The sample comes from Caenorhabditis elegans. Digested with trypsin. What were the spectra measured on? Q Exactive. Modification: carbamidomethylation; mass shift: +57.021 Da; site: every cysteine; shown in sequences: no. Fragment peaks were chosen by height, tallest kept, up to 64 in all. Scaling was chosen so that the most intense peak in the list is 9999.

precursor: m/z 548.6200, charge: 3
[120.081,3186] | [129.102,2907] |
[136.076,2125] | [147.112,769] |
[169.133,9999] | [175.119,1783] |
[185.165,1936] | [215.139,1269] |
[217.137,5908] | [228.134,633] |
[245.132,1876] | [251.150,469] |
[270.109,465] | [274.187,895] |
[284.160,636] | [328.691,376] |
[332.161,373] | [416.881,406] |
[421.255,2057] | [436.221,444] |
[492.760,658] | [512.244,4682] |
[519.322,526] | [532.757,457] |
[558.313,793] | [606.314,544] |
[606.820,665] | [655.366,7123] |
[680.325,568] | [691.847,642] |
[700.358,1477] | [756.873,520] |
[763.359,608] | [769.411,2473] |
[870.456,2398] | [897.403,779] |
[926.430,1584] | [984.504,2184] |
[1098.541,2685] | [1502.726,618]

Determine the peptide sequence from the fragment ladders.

With a charge of 3+, the precursor at m/z 548.6200 amounts to 1642.838 Da as a neutral molecule.

The y-ion series, read from the C-terminus, with a start of 19.018 (water plus a proton):
y1 175.119: +156.101 = R
y2 274.187: +99.068 = V
y3 421.255: +147.068 = F
y4 558.313: +137.058 = H
y5 655.366: +97.053 = P
y6 769.411: +114.045 = N
y7 870.456: +101.045 = T
y8 984.504: +114.048 = N
y9 1098.541: +114.037 = N
Gap from the last y ion to MH+: 545.30 = residues not identified by this step

Starting from a proton (1.007), the b series reads from the N-terminus:
b2 245.132: +244.125 = a gap that may be F + P, or L/I + M (this step gives no order)
b3 332.161: +87.029 = S

From b 332.161, y 1098.541 and the neutral mass: 214.15 = a gap that may be L/I + T (this step gives no order)

That gives [gap 244.125]S[gap 214.15]NNTNPHFVR; these steps do not settle the rest.

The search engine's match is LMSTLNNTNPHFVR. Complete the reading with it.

LM weighs 244.125, for the gap of 244.125.
TL weighs 214.132, for the gap of 214.15.
The whole peptide comes to 1642.825 Da, against 1642.838 measured.

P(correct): 0.90
Fragment ions: immonium F at 120.08, y1 at 175.12, int. TL at 215.14, a2 at 217.14, int. LN at 228.13, b2 at 245.13, y2 at 274.19, b3 at 332.16, y3 at 421.26, y8++ at 492.76, y4 at 558.31, y10++ at 606.31, y10++ iso1 at 606.82, y5 at 655.37, y12-NH3++ at 691.85, y12++ at 700.36, y13-H2O++ at 756.87, y6 at 769.41, y7 at 870.46, y8 at 984.50, y9 at 1098.54